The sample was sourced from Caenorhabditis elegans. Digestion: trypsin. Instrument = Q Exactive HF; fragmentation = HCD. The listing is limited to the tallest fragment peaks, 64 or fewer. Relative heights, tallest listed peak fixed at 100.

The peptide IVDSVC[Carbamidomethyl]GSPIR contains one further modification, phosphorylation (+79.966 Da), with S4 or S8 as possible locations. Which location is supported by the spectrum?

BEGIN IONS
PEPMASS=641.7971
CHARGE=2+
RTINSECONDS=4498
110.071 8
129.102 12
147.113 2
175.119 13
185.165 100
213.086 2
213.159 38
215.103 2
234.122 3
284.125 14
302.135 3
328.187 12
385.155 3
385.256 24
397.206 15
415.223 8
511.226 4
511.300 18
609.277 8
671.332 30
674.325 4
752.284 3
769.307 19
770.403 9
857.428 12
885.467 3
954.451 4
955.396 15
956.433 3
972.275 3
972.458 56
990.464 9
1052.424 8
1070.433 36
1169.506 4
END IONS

The site turns out to be S8: IVDSVC[Carbamidomethyl]GS[Phospho]PIR. There is a fit between b4 at 415.223, y5 at 609.277 and y6 at 769.307 and S8, and none between b4 at 415.223, y5 at 609.277 and y6 at 769.307 and S4.

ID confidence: confident, 99%
Annotation:
185.165  a2
972.458  y9-H3PO4
213.159  b2
1070.433  y9
671.332  y6-H3PO4
385.256  y3
769.307  y6
511.300  y5-H3PO4
397.206  b4-H2O
955.396  y8
284.125  VDS-H2O internal
175.119  y1
857.428  y8-H3PO4
328.187  b3
770.403  y7-H3PO4
609.277  y5
415.223  b4
1052.424  y9-H2O
674.325  b6
1169.506  y10
302.135  VDS internal
385.155  y6²⁺
752.284  y6-NH3
215.103  VD internal